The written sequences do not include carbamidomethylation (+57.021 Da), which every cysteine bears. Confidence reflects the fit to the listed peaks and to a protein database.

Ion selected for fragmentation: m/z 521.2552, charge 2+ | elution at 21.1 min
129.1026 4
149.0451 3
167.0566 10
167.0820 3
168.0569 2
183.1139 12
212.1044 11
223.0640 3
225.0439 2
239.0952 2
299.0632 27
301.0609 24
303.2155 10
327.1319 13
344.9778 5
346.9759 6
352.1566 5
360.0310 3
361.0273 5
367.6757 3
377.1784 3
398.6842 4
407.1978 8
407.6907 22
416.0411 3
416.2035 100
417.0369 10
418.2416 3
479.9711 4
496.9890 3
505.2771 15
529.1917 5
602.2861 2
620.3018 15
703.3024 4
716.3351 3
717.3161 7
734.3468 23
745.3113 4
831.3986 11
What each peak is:
303.2155: y2 +RK
418.2416: y3 +D
505.2771: y4 +S
620.3018: y5 +D
734.3468: y6 +N
367.6757: y6^2
831.3986: y7 +P
416.2035: y7^2
129.1026: y1-H2O
602.2861: y5-H2O
716.3351: y6-H2O
717.3161: y6-NH3
407.1978: y7-H2O^2
407.6907: y7-NH3^2
183.1139: a2
212.1044: int PN
327.1319: int PND
529.1917: int PNDSD
Candidate: (pyro)-QVPNDSDRK
ID confidence: 0.99
Molecular formula: C42H68N14O17; Backbone bonds with an ion: 6 of 8; Measured neutral mass: 1040.496 Da; Residues whose order the peaks leave open: Q1-V2, R8-K9

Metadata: The sample was prepared from Homo sapiens. The digest was prepared with trypsin. Spectra were acquired by HCD fragmentation.